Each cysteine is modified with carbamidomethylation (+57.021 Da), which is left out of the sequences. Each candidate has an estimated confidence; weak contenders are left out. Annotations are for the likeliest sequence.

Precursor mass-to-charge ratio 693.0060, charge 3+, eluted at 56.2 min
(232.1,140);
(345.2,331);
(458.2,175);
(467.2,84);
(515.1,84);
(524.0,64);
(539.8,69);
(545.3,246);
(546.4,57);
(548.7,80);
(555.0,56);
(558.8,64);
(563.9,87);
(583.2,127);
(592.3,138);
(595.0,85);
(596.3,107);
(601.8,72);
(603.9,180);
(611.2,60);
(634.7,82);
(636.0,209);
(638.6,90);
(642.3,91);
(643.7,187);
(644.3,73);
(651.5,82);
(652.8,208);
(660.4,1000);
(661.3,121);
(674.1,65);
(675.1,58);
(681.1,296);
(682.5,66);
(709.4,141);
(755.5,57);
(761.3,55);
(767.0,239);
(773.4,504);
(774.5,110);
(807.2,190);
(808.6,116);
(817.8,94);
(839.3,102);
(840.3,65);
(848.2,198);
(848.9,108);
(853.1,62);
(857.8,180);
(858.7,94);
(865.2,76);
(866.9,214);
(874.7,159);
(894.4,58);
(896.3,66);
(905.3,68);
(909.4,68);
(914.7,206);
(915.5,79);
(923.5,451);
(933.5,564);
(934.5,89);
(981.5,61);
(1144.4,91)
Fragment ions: y2 (232.1) | y3 (345.2) | y4 (458.2) | y5 (545.3) | y7 (773.4) | y8 (933.5) | y8++ (467.2) | y9++ (548.7) | y10++ (592.3) | y11++ (636.0) | y15++ (848.2) | b8 (894.4) | b9 (981.5) | b10 (1144.4) | b11++ (652.8) | b13++ (767.0) | b15++ (866.9) | b16++ (923.5) | y6-H2O (642.3) | y7-H2O (755.5) | y9-H2O++ (539.8) | b6-H3PO4 (596.3) | b10-H3PO4++ (524.0) | b10-H2O++ (563.9) | b11-H3PO4++ (603.9) | b14-H3PO4++ (761.3) | b15-H2O++ (857.8) | b16-H3PO4++ (874.7) | b7-H3PO4 or b12++ (709.4) | y5 13C (546.4) | y7 13C (774.5) | y8 13C (934.5)
Top hit: SKS(+79.97)PTLLSSYCIDSILGR
Reliability: 70%
Runners-up: S(+79.97)KSPTLLSSYCIDSILGR (15%); SKSPT(+79.97)LLSSYCIDSILGR (10%)
The fragments leave the site open.
Source protein: Homeobox protein ARX (Arx, O35085) | Precursor neutral mass: 2075.996 Da

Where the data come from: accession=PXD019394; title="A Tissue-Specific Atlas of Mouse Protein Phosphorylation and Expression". Sample origin: Mus musculus. Tissue protein extracts separated by SDS-PAGE (65 µg), gel slices digested in-gel with trypsin; phosphopeptides enriched by SCX fractionation and IMAC; LC-MS/MS on LTQ-Velos-Orbitrap. The sample: run type: fraction series; material: testis; extract: phosphopeptides, SCX-IMAC enrichment; fraction: 8. Digestion: trypsin. Frag. method: CID. Fragment tolerance: 0.5 m/z.